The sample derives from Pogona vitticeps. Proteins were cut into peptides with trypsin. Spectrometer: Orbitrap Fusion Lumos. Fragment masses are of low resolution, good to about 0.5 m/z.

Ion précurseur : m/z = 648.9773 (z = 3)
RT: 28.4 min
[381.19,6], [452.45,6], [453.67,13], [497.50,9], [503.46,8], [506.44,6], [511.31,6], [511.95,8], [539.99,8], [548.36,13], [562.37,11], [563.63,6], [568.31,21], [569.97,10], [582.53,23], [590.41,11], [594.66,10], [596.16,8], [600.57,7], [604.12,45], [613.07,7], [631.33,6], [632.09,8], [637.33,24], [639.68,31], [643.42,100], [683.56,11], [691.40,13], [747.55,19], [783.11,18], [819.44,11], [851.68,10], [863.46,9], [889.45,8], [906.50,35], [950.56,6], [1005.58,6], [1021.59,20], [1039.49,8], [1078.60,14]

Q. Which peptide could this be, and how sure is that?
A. ENHAKADSSVSQEQMRK [99%]

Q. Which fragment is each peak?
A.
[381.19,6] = b3, [452.45,6] = unassigned, [453.67,13] = y7^2, [497.50,9] = unassigned, [503.46,8] = y8^2, [506.44,6] = unassigned, [511.31,6] = b10-H2O^2, [511.95,8] = unassigned, [539.99,8] = unassigned, [548.36,13] = b15^3, [562.37,11] = y4, [563.63,6] = unassigned, [568.31,21] = y15^3, [569.97,10] = unassigned, [582.53,23] = unassigned, [590.41,11] = y10^2, [594.66,10] = unassigned, [596.16,8] = unassigned, [600.57,7] = unassigned, [604.12,45] = unassigned, [613.07,7] = unassigned, [631.33,6] = unassigned, [632.09,8] = unassigned, [637.33,24] = unassigned, [639.68,31] = unassigned, [643.42,100] = parent-H2O^3, [683.56,11] = y12^2 or b13-H2O^2, [691.40,13] = y5, [747.55,19] = y13^2 or b14-H2O^2, [783.11,18] = y14^2, [819.44,11] = y6, [851.68,10] = y15^2, [863.46,9] = unassigned, [889.45,8] = y7-NH3, [906.50,35] = y7, [950.56,6] = unassigned, [1005.58,6] = y8, [1021.59,20] = unassigned, [1039.49,8] = b10, [1078.60,14] = unassigned

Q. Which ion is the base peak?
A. Peak at m/z 643.42, assigned parent-H2O^3: the whole peptide after loss of water.